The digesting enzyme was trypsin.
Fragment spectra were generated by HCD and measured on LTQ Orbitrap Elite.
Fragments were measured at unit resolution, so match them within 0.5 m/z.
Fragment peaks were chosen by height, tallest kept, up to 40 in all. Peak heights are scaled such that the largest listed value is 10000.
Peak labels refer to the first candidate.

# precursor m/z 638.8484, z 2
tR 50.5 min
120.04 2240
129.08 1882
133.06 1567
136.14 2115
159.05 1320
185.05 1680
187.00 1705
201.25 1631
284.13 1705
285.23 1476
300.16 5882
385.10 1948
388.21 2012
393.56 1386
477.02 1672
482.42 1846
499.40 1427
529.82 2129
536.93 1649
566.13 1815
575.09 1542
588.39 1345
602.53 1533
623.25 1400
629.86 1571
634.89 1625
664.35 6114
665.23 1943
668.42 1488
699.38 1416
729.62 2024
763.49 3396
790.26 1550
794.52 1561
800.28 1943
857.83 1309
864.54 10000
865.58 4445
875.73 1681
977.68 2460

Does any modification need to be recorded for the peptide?
No, none.

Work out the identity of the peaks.
y4: 388.21
y6: 664.35
y7: 763.49
y8: 864.54
y9: 977.68
b2: 187.00
b3: 300.16
a2: 159.05
p-H2O²⁺: 629.86
Imm-F: 120.04
y6 iso1: 665.23
y8 iso1: 865.58

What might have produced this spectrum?
ADLITVFEGVGR
How sure: confident, 99%

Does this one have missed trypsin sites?
Zero.

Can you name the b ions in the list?
b2 and b3.